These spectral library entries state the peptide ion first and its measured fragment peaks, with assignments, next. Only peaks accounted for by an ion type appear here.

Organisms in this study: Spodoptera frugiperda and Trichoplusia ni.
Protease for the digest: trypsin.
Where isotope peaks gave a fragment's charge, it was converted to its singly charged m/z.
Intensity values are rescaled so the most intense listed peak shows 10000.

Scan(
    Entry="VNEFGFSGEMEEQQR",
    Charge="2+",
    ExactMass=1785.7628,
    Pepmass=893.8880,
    msms=[(120.081, 1228, "immonium F"), (175.119, 865, "y1"), (186.125, 256, "a2"), (197.093, 369, "b2-NH3"), (214.119, 3518, "b2"), (244.093, 1236, "internal-NE"), (326.136, 392, "b3-NH3"), (343.162, 2224, "b3"), (431.238, 1196, "y3"), (560.280, 1062, "y4"), (689.323, 1091, "y5"), (820.369, 2627, "y6"), (1006.428, 4631, "y8"), (1093.459, 10000, "y9"), (1240.535, 2239, "y10"), (1297.549, 9712, "y11"), (1444.612, 5513, "y12"), (1573.662, 1021, "y13")]
)
Est. probability: 99%

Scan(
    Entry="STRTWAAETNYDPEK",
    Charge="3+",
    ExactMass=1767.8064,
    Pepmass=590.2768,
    msms=[(129.102, 929, "y1-H2O"), (136.076, 1365, "immonium Y"), (147.113, 3491, "y1"), (227.103, 1175, "internal-PE"), (373.208, 10000, "y3"), (488.239, 1512, "y4"), (651.299, 4028, "y5"), (675.357, 1434, "a6"), (703.352, 6201, "b6"), (765.343, 1187, "y6"), (774.392, 4387, "b7"), (866.390, 1215, "y7"), (903.442, 1097, "b8")]
)
Est. probability: 99%

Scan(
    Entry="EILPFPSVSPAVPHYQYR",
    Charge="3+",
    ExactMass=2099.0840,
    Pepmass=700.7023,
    msms=[(120.081, 700, "immonium F"), (136.075, 126, "immonium Y"), (157.098, 160, "internal-PS-CO"), (167.081, 318, "internal-PS-H2O"), (169.097, 342, "internal-PA"), (175.118, 165, "y1"), (183.149, 282, "internal-LP-CO"), (185.092, 675, "internal-PS"), (197.129, 295, "internal-VP"), (211.145, 280, "internal-LP"), (215.139, 2932, "a2"), (217.134, 2673, "internal-PF-CO"), (225.123, 449, "b2-H2O"), (235.120, 122, "internal-PH"), (243.134, 2316, "b2"), (245.129, 1550, "internal-PF"), (256.129, 302, "internal-SPA"), (266.150, 738, "internal-PSV-H2O"), (268.165, 166, "internal-PAV"), (284.161, 591, "internal-PSV"), (355.199, 311, "internal-VSPA"), (371.192, 1000, "internal-PSVS"), (466.235, 135, "y3"), (539.280, 409, "internal-PSVSPA"), (629.305, 620, "y4"), (766.363, 145, "y5"), (846.398, 303, "y6-NH3"), (863.419, 10000, "y6"), (873.441, 135, "b16-NH3 2+"), (962.491, 321, "y7"), (1033.524, 284, "y8"), (1130.576, 7666, "y9"), (1217.609, 4761, "y10"), (1316.670, 518, "y11"), (1403.701, 850, "y12"), (1500.761, 6406, "y13"), (1647.834, 444, "y14")]
)
Est. probability: 99%

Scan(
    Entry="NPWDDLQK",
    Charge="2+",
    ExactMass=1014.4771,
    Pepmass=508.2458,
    msms=[(129.103, 1730, "y1-H2O"), (130.087, 845, "y1-NH3"), (147.113, 2043, "y1"), (159.092, 1183, "immonium W"), (184.108, 1096, "a2"), (195.076, 1589, "b2-NH3"), (212.103, 562, "b2"), (242.150, 447, "internal-LQ"), (256.145, 630, "internal-PW-CO"), (257.163, 513, "y2-H2O"), (258.144, 1221, "y2-NH3"), (275.171, 1124, "y2"), (284.140, 659, "internal-PW"), (344.146, 468, "internal-DDL"), (381.158, 399, "b3-NH3"), (388.256, 1555, "y3"), (398.184, 513, "b3"), (399.165, 532, "internal-PWD"), (417.142, 379, "internal-WDD"), (442.711, 345, "y7-NH3 2+"), (503.284, 1748, "y4"), (514.193, 1294, "internal-PWDD"), (600.300, 296, "y5-H2O"), (601.286, 994, "y5-NH3"), (618.310, 10000, "y5"), (627.278, 475, "internal-PWDDL"), (755.336, 323, "internal-PWDDLQ"), (787.364, 2573, "y6-NH3"), (804.389, 6582, "y6"), (901.442, 9863, "y7")]
)
Est. probability: 99%